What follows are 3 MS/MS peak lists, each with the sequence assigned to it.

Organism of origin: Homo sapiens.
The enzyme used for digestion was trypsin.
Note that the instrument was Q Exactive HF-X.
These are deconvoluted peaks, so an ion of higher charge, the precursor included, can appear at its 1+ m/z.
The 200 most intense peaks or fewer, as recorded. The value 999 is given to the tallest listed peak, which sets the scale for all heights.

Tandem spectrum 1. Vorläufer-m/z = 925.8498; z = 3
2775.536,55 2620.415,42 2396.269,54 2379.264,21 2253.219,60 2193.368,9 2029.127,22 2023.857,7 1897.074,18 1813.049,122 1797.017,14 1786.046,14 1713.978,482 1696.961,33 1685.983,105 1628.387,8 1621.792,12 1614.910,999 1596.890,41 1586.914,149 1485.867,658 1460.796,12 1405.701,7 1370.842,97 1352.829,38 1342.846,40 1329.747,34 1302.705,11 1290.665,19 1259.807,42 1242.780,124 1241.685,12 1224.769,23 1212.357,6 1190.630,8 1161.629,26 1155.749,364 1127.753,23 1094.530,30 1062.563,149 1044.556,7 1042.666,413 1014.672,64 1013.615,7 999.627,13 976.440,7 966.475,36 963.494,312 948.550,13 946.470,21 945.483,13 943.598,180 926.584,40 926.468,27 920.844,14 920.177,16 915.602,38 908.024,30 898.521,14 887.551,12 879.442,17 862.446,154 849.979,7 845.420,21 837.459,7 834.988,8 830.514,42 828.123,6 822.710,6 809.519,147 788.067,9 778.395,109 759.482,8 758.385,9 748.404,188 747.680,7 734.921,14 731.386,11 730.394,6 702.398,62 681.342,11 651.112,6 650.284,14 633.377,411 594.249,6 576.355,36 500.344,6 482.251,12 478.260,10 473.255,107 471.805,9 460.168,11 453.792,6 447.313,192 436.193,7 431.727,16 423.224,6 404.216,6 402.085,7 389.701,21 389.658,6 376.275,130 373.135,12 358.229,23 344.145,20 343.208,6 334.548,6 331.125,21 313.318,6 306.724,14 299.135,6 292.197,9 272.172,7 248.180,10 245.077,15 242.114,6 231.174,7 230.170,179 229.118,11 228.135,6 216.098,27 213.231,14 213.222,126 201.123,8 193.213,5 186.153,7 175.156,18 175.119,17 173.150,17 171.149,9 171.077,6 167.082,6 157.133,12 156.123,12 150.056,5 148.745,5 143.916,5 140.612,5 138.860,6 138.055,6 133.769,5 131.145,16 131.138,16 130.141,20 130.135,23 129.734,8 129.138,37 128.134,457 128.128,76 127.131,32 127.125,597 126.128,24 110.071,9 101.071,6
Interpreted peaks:
mz,ion
376.275,y1 +K[TMT6plex]
447.313,y2 +A
576.355,y3 +E
633.377,y4 +G
748.404,y5 +N[Deamidated]
862.446,y6 +N
431.727,y6++
963.494,y7 +T
482.251,y7++
1062.563,y8 +V
1161.629,y9 +V
1290.665,y10 +E
1405.701,y11 +D
358.229,b1 +[TMT6plex]-Q
473.255,b2 +D
830.514,b3 +K[TMT6plex]
943.598,b4 +I
1042.666,b5 +V
1155.749,b6 +I
1242.780,b7 +S
1370.842,b8 +Q
1485.867,b9 +D
1614.910,b10 +E
1713.978,b11 +V
1813.049,b12 +V
730.394,y5-H2O
845.420,y6-NH3
945.483,y7-H2O
946.470,y7-NH3
1044.556,y8-H2O
1224.769,b7-H2O
1352.829,b8-H2O
734.921,b9-NH3++
1596.890,b10-H2O
1696.961,b11-NH3
898.521,b12-NH3++
1897.074,b13-NH3
948.550,b13-H2O++
915.602,a4
1014.672,a5
1127.753,a6
1342.846,a8
1586.914,a10
1685.983,a11
920.177,prec-NH3+++
2775.536,prec
201.123,IS internal
216.098,SQ internal
229.118,EV internal
245.077,DE internal
331.125,SQD internal
344.145,DEV internal
373.135,QDE internal
460.168,SQDE internal
101.071,Q immonium
230.170,tag ion
126.128,reporter
127.125,reporter
127.131,reporter
128.128,reporter
128.134,reporter
129.138,reporter
130.135,reporter
130.141,reporter
131.138,reporter
131.145,reporter
231.174,tag ion isotope
Best candidate: [TMT6plex]-QDK[TMT6plex]IVISQDEVVTNN[Deamidated]GEAK[TMT6plex] (firm)
Calculated mass: 2774.5270 Da
Share of listed intensity explained: 83%
Precursor neutral mass: 2774.528 Da

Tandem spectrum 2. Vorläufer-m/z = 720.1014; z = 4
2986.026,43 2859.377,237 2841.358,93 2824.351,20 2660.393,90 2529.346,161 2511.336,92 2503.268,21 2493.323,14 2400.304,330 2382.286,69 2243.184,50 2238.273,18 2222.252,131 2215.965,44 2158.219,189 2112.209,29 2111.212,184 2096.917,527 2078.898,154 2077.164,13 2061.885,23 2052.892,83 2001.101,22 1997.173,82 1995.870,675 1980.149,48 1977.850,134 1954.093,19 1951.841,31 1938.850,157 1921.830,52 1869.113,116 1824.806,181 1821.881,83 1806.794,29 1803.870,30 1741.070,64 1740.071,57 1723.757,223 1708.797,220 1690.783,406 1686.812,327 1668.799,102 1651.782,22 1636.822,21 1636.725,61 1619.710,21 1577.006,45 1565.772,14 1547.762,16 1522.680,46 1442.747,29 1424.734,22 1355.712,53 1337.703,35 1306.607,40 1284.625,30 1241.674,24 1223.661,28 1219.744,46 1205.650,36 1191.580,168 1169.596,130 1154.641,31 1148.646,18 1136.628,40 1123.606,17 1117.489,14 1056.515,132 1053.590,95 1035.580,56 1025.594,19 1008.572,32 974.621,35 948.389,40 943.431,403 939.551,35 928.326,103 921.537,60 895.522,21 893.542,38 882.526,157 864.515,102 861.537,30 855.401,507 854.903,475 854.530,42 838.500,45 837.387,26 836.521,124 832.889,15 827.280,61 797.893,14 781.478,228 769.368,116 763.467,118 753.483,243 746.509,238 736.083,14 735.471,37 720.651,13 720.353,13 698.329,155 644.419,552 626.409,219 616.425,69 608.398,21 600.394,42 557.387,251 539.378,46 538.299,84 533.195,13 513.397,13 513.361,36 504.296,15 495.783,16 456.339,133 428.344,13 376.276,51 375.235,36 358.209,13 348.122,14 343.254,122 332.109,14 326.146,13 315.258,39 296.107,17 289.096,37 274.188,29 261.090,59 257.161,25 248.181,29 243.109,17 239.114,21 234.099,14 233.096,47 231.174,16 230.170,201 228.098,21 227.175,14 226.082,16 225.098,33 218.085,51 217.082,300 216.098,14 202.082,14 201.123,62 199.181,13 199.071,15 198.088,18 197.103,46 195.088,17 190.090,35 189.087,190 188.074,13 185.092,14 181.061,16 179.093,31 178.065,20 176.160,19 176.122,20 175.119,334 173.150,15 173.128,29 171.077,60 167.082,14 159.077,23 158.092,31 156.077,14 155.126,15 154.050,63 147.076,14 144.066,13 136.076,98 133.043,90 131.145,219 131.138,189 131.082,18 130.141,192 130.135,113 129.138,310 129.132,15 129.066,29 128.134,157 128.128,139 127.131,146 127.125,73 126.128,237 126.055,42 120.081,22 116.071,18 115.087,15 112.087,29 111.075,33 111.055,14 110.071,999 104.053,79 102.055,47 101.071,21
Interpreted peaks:
mz,ion
175.119,y1 +R
274.188,y2 +V
375.235,y3 +T
538.299,y4 +Y
698.329,y5 +C[Carbamidomethyl]
769.368,y6 +A
943.431,y8 +SS
1056.515,y9 +L
1169.596,y10 +I
1306.607,y11 +D[Cation:Na]
1522.680,y13 +SE
1636.725,y14 +N
1723.757,y15 +S
1824.806,y16 +T
1938.850,y17 +N
1995.870,y18 +G
2096.917,y19 +T
1117.489,y20++ +H
343.254,b1 +[TMT6plex]-L
456.339,b2 +L
557.387,b3 +T
644.419,b4 +S
781.478,b5 +H
882.526,b6 +T
939.551,b7 +G
1053.590,b8 +N
1154.641,b9 +T
1241.674,b10 +S
1355.712,b11 +N
1442.747,b12 +S
1708.797,b14 +ED[Cation:Na]
854.903,b14++
1821.881,b15 +I
158.092,y1-NH3
257.161,y2-NH3
358.209,y3-NH3
1619.710,y14-NH3
1806.794,y16-H2O
1921.830,y17-NH3
1977.850,y18-H2O
2078.898,y19-H2O
2215.965,y20-H2O
539.378,b3-H2O
626.409,b4-H2O
763.467,b5-H2O
864.515,b6-H2O
921.537,b7-H2O
1035.580,b8-H2O
1136.628,b9-H2O
1223.661,b10-H2O
1337.703,b11-H2O
1424.734,b12-H2O
1690.783,b14-H2O
1803.870,b15-H2O
315.258,a1
428.344,a2
616.425,a4
753.483,a5
854.530,a6
1025.594,a8
131.082,TG-CO internal
159.077,TG internal
171.077,TS-H2O internal
173.128,LS-CO internal
189.087,TS internal
197.103,SH-CO internal
198.088,NT-H2O internal
199.071,SE-H2O internal
199.181,IL-CO internal
201.123,LS internal
202.082,SN internal
216.098,NT internal
217.082,SE internal
225.098,SH internal
227.175,IL internal
239.114,HT internal
326.146,TSH internal
102.055,E immonium
110.071,H immonium
112.087,R-NH3 immonium
133.043,C(cam) immonium
136.076,Y immonium
230.170,tag ion
126.128,reporter
127.125,reporter
127.131,reporter
128.128,reporter
128.134,reporter
129.132,reporter
129.138,reporter
130.135,reporter
130.141,reporter
131.138,reporter
131.145,reporter
111.075,H immonium isotope
176.122,y1 isotope
190.090,TS internal isotope
218.085,SE internal isotope
231.174,tag ion isotope
855.401,b14++ isotope
Best candidate: [TMT6plex]-LLTSHTGNTSNSEDILSSAC[Carbamidomethyl]YTVR plus a sodium ion in place of a proton (+21.982 Da), site not determined (good)
Precursor neutral mass: 2876.376 Da

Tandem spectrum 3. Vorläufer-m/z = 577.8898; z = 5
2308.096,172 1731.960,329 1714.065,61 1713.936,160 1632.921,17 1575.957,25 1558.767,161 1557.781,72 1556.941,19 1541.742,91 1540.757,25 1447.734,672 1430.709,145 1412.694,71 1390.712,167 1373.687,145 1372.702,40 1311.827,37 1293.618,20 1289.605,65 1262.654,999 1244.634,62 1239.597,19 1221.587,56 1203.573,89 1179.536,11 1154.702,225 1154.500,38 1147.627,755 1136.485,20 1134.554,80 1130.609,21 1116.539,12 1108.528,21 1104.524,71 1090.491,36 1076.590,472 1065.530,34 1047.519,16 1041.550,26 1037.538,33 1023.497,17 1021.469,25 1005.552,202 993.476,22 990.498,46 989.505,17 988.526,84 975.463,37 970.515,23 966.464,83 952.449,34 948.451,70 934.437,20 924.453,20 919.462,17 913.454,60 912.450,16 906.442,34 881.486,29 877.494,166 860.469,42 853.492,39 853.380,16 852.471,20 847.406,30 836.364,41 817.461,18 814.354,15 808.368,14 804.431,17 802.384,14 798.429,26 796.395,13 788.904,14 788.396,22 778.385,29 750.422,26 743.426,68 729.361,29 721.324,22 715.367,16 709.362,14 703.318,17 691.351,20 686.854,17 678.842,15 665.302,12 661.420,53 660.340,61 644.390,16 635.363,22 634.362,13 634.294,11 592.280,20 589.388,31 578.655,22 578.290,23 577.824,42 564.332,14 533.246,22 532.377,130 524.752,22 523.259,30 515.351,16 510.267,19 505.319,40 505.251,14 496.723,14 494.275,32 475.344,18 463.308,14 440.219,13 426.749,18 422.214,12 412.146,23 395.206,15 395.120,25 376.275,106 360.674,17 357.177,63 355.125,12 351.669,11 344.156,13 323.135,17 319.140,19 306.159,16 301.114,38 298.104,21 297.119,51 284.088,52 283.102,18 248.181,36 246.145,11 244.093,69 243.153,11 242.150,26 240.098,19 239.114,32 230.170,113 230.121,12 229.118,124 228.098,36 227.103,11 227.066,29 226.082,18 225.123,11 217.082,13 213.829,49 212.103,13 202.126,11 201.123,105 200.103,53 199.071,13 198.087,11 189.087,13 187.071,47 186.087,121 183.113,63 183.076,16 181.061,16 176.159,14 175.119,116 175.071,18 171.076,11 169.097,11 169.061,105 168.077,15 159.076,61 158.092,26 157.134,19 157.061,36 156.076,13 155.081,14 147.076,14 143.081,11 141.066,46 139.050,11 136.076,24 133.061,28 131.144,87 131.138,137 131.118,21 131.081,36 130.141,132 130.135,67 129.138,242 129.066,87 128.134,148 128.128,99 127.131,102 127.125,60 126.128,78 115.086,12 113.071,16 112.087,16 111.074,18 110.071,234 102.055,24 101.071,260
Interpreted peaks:
mz,ion
175.119,y1 +R
532.377,y2 +K[TMT6plex]
661.420,y3 +E
877.494,y5 +SE
1005.552,y6 +Q
1076.590,y7 +A
1147.627,y8 +A
1262.654,y9 +D
1390.712,y10 +Q
1447.734,y11 +G
788.396,y12++ +Q
229.118,b2 +LD
357.177,b3 +Q
778.385,b7
440.219,b8++ +T
966.464,b9 +S
1065.530,b10 +V
1239.597,b12 +SS
158.092,y1-NH3
515.351,y2-NH3
644.390,y3-NH3
860.469,y5-NH3
988.526,y6-NH3
494.275,y6-H2O++
1130.609,y8-NH3
1244.634,y9-H2O
1372.702,y10-H2O
1373.687,y10-NH3
686.854,y10-H2O++
1430.709,y11-NH3
715.367,y11-H2O++
1557.781,y12-H2O
1558.767,y12-NH3
948.451,b9-H2O
1047.519,b10-H2O
524.752,b10-NH3++
1134.554,b11-H2O
1221.587,b12-H2O
1293.618,b13-NH3
201.123,a2
1037.538,a10
115.086,AA-CO internal
131.081,SA-CO internal
141.066,SA-H2O internal
143.081,AA internal
147.076,SS-CO internal
157.061,SS-H2O internal
159.076,SA internal
171.076,TS-H2O internal
175.071,SS internal
186.087,QG internal
187.071,DA internal
189.087,TS internal
199.071,SE-H2O internal
200.103,AQ internal
217.082,SE internal
239.114,HT internal
244.093,DQ internal
301.114,DQG internal
344.156,SAQG internal
422.214,GNLH internal
101.071,Q immonium
102.055,E immonium
110.071,H immonium
112.087,R-NH3 immonium
230.170,tag ion
126.128,reporter
127.125,reporter
127.131,reporter
128.128,reporter
128.134,reporter
129.138,reporter
130.135,reporter
130.141,reporter
131.138,reporter
131.144,reporter
111.074,H immonium isotope
202.126,a2 isotope
230.121,b2 isotope
788.904,y12++ isotope
Best candidate: LDQGNLHTSVSSAQGQDAAQSEEK[TMT6plex]R (firm)
Calculated mass: 2884.4114 Da
Share of listed intensity explained: 66%
Precursor neutral mass: 2884.413 Da